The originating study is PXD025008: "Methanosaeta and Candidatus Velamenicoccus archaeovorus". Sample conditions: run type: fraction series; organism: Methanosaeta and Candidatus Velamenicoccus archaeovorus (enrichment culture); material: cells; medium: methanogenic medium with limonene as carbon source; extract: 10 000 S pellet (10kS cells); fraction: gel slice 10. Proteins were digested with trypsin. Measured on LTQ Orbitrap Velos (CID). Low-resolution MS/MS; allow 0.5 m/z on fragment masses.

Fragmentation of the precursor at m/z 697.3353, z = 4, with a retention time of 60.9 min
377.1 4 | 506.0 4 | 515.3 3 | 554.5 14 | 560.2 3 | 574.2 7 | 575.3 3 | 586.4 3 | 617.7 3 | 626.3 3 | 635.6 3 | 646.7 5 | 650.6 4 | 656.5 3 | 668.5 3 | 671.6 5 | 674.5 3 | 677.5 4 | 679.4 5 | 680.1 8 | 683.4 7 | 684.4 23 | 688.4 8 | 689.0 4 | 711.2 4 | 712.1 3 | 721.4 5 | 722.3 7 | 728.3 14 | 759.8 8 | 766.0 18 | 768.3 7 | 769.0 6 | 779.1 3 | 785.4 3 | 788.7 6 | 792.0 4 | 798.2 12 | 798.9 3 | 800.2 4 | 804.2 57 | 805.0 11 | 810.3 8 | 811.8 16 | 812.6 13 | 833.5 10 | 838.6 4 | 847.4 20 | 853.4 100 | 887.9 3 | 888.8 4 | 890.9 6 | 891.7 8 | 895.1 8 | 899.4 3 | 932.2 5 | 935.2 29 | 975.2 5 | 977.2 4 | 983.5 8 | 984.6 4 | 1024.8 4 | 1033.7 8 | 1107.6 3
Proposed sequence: NDFDLTKGDGTSNEDRISVFN(+0.98)SVVR
Confidence: more likely than not
Alternatives: NDFDLTKGDGTSN(+0.98)EDRISVFNSVVR (less likely)
Localization is not certain.
Observed mass: 2785.312 Da
Marked peaks for the first candidate: 722.3 y6, 811.8 y14^2+, 890.9 y16^2+, 728.3 y20^3+, 766.0 y21^3+, 804.2 y22^3+, 853.4 y23^3+, 377.1 b3, 983.5 b18^2+